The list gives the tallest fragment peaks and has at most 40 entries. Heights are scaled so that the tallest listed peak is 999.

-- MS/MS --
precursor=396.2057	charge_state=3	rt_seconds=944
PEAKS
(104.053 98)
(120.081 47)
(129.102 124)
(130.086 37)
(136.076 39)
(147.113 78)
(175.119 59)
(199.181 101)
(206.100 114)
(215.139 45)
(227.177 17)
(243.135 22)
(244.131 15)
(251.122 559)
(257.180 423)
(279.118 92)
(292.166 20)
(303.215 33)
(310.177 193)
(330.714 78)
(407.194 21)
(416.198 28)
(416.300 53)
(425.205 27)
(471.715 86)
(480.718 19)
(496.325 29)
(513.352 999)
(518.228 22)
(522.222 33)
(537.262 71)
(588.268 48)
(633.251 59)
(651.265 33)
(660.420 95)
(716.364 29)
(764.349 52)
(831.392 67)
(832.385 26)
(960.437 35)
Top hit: LLEDKYDYK (99%)
Modified residues: none; Formula: C55H83N11O18; Precursor mass error: +3.0 ppm; Explained intensity: 27%; Cleavages seen: 8 of 8; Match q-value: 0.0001; Taxon: Methanococcus maripaludis; Precursor neutral mass: 1185.595 Da; Order not shown by the fragments: none
Labelled peaks: y2 310.177 | y1-H2O 129.102 | a2 199.181 | y7-H2O^2+ 471.715 | y1 147.113 | y8^2+ 537.262 | y6 831.392 | y4 588.268 | immonium Y 136.076 | y1-NH3 130.086 | y7 960.437 | int(DKYD) 522.222 | y5 716.364 | y6^2+ 416.198 | y3 425.205 | y3-H2O 407.194 | y2-H2O 292.166 | y7^2+ 480.718 | b2 227.177

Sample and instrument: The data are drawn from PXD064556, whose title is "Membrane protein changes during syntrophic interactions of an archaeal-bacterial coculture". The study's record names Nitratidesulfovibrio vulgaris str. Hildenborough and Methanococcus maripaludis S2. The sample: treatment: monoculture; material: whole cells; medium: CCMA medium, anaerobic, 37 °C; time: stationary phase. Protease: trypsin. Instrument: Orbitrap Exploris 480, HCD.